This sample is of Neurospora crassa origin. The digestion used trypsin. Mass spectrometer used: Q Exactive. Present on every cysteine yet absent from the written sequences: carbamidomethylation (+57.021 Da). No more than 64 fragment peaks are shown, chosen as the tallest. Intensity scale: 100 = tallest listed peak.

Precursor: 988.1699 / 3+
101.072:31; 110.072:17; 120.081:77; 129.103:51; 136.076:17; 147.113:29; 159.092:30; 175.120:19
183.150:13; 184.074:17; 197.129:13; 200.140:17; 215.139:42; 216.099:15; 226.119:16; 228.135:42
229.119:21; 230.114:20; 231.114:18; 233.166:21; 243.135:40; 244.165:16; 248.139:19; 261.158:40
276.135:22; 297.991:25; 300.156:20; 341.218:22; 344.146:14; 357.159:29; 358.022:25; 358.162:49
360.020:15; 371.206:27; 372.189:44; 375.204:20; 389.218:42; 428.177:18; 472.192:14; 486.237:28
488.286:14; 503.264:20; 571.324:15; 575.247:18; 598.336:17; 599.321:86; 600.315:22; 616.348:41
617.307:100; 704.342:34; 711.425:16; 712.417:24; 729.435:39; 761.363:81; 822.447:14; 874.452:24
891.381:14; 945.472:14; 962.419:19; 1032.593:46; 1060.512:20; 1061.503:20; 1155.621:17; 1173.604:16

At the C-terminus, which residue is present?
That is lysine (K).

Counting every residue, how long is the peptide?
It has 27 residues.

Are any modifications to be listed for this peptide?
Nope.

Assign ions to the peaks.
a1 = 101.072; imm F = 120.081; y1-H2O = 129.103; y1 = 147.113; internal-IN-CO = 200.140; internal-SQ = 216.099; internal-IN = 228.135; internal-LD = 229.119; a2 = 248.139; y2 = 261.158; b2 = 276.135; internal-LDA = 300.156; internal-INL = 341.218; internal-PMQ = 357.159; b3-H2O = 371.206; b3-NH3 = 372.189; internal-FIN = 375.204; b3 = 389.218; internal-PSEN = 428.177; b4-NH3 = 486.237; internal-FINL = 488.286; b4 = 503.264; internal-PSENF = 575.247; b5-H2O = 598.336; b5-NH3 = 599.321; b5 = 616.348; y5 = 617.307; y6 = 704.342; b6-H2O = 711.425; b6-NH3 = 712.417; b6 = 729.435; y7 = 761.363; y8 = 874.452; y9 = 945.472; y10 = 1060.512; y11 = 1173.604

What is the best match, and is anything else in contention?
QFINLIPSENFTSQAVLDALGSPMQNK [0.99]

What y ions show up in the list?
y1, y2, y5, y6, y7, y8, y9, y10 and y11.

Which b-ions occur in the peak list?
b2, b3, b4, b5 and b6.

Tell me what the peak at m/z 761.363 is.
That's y7 at m/z 761.363, in other words the last 7 residues (GSPMQNK), charge 1+.

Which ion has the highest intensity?
The ion y5 gives the peak at m/z 617.307; it corresponds to the last 5 residues (PMQNK), charge 1+.